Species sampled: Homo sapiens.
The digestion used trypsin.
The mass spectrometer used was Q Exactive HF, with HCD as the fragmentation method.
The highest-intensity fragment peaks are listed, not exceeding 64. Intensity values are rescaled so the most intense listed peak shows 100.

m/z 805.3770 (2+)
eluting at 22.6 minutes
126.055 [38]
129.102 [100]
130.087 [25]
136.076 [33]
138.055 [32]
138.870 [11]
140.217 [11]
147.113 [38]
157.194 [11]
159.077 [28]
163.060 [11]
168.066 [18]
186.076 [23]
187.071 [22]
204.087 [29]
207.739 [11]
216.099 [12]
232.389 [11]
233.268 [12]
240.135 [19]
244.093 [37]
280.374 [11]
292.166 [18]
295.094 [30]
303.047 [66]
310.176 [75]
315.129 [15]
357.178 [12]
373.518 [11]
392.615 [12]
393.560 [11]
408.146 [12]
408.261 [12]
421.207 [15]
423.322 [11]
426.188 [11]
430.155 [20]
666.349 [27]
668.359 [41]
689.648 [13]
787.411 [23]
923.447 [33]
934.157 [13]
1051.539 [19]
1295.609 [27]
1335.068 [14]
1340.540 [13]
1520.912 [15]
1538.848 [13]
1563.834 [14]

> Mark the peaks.
147.113 y1 +K, 310.176 y2 +Y, 666.349 y5 +LNE, 923.447 y7 +EQ, 1051.539 y8 +K, 1295.609 y10 +DE, 187.071 b2 +DA, 315.129 b3 +Q, 430.155 b4 +D, 129.102 y1-H2O, 130.087 y1-NH3, 292.166 y2-H2O, 421.207 y3-H2O, 159.077 a2, 357.178 int(LNE), 136.076 imm Y

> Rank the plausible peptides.
1. DAQDEKEQLNEYK [99%]

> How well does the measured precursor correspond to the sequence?
Expected m/z 805.3706; deviation +7.9 ppm.

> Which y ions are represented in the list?
y1, y2, y5, y7, y8 and y10.